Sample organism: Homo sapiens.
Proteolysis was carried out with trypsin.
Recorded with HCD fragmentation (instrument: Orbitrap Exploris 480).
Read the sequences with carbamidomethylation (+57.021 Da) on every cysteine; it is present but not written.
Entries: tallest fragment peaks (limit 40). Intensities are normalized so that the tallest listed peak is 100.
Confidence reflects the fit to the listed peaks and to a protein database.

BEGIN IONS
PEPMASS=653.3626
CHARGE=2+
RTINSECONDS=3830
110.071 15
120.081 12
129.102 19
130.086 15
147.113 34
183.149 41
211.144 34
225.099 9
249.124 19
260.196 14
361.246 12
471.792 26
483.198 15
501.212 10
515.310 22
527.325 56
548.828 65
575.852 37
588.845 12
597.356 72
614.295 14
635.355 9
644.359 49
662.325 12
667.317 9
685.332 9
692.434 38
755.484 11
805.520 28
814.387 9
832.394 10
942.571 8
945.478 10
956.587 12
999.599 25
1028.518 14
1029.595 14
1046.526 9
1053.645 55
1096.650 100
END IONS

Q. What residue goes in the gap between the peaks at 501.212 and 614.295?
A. Peak-to-peak difference 113.083; matches leucine or isoleucine (L/I), residue mass 113.084.

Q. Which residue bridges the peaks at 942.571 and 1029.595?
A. Observed difference: 87.024. Matching residue: serine (S). Residue mass: 87.032.

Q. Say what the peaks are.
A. 147.11 (y(1)), 260.20 (y(2)), 361.25 (y(3)), 692.43 (y(6)), 805.52 (y(7)), 942.57 (y(8)), 471.79 (y(8) 2+), 1029.60 (y(9)), 515.31 (y(9) 2+), 588.85 (y(10) 2+), 501.21 (b(4)), 614.30 (b(5)), 685.33 (b(6)), 832.39 (b(7)), 945.48 (b(8)), 1046.53 (b(9)), 129.10 (y(1)-H2O), 130.09 (y(1)-NH3), 483.20 (b(4)-H2O), 667.32 (b(6)-H2O), 814.39 (b(7)-H2O), 1028.52 (b(9)-H2O), 249.12 (a(2)), 644.36 (parent-H2O 2+), 225.10 (internal SH), 110.07 (imm. H), 120.08 (imm. F)

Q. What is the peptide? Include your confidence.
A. EFSHIAFLTIK, confident, 99%

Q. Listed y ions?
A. y1, y2, y3, y6, y7, y8, y9 and y10.

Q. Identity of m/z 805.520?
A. m/z 805.520 is due to y(7), that is, the last 7 residues (IAFLTIK), charge 1+.

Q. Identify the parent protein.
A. Lysosomal protective protein (CTSA, P10619), residues 443 to 453.

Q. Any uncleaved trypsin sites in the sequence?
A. No.